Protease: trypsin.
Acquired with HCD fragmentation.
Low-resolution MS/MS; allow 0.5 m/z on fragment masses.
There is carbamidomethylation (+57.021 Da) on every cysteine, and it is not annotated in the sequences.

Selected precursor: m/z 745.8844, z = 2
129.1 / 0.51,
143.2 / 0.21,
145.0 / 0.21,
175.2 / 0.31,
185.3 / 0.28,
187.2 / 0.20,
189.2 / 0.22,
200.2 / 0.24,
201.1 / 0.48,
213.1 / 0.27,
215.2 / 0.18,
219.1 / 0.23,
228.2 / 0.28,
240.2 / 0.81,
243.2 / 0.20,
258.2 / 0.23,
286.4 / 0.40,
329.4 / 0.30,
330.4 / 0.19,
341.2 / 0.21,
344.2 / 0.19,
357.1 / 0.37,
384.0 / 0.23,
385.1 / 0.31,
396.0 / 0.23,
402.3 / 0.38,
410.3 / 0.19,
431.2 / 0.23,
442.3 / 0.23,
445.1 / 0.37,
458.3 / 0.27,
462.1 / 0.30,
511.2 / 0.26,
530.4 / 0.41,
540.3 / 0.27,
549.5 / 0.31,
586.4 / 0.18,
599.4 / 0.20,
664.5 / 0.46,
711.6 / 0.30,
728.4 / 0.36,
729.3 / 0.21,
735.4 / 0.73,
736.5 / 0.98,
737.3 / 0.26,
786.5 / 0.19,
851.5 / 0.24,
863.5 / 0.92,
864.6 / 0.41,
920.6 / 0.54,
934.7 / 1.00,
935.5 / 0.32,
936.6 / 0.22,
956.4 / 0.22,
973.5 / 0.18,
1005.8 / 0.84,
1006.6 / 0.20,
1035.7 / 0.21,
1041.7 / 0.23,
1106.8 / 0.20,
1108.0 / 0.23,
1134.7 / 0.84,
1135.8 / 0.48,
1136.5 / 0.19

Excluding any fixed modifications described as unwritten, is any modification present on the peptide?
No modification to report.

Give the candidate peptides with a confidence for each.
VSAVEAAQADFVQR (0.99)

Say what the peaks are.
* 175.2 = y1 +R
* 402.3 = y3 +VQ
* 549.5 = y4 +F
* 664.5 = y5 +D
* 735.4 = y6 +A
* 863.5 = y7 +Q
* 934.7 = y8 +A
* 1005.8 = y9 +A
* 1134.7 = y10 +E
* 187.2 = b2 +VS
* 258.2 = b3 +A
* 357.1 = b4 +V
* 240.2 = b3-H2O
* 458.3 = a5
* 864.6 = y7 M+1
* 935.5 = y8 M+1
* 1135.8 = y10 M+1